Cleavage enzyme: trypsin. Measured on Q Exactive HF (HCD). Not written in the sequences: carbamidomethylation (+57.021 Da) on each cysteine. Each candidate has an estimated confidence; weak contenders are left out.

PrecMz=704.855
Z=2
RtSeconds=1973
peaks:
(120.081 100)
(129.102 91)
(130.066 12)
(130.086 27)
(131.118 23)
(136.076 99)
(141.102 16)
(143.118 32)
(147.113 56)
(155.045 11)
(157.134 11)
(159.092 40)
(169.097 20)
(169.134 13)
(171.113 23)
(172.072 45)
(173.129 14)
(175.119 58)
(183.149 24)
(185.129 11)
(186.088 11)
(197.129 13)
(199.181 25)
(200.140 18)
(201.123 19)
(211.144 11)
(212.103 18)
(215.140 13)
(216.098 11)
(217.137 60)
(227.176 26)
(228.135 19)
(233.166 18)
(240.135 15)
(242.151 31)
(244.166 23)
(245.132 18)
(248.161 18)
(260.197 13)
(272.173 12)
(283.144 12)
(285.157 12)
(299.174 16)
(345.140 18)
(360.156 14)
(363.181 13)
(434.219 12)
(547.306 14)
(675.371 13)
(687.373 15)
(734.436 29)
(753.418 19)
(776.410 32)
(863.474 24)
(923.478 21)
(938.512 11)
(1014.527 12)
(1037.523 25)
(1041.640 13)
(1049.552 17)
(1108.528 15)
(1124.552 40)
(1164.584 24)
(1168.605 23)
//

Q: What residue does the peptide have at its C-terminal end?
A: Arginine (R)

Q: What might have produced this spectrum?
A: MLDWEAVNKFR [confident]

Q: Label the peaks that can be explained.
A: imm. F 120.081, imm. W 159.092, y1+ 175.119, a2+ 217.137, b2+ 245.132, int. AVN 285.157, b3+ 360.156, y6+ 734.436, y7+ 863.474, y8+ 1049.552, y9+ 1164.584

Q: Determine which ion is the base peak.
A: mz=120.081; ion=imm. F; description=the immonium ion of phenylalanine